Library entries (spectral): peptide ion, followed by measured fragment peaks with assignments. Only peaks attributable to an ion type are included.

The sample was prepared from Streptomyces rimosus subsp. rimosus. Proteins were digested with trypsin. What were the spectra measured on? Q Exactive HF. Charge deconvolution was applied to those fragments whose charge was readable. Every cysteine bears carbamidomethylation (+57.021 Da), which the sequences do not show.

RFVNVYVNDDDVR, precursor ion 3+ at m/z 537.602
120.081 24 imm F
136.076 85 imm Y
158.093 7 y1-NH3
175.120 33 y1
274.188 49 y2
389.217 7 y3
504.240 9 y4
517.291 43 b4
588.363 41 a5
616.359 100 b5
619.271 8 y5
716.286 7 y6-NH3
733.310 37 y6
751.427 18 a6
779.424 31 b6
815.357 5 y7-NH3
832.381 29 y7
995.453 6 y8
Estimated probability: 99%

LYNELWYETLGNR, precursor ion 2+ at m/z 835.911
136.076 77 imm Y
159.091 33 imm W
175.120 56 y1
249.160 30 a2
277.156 16 b2
357.177 24 internal-NEL
560.320 21 y5
689.361 18 y6
852.426 67 y7
1038.504 100 y8
1151.588 48 y9
1394.677 48 y11
Estimated probability: 99%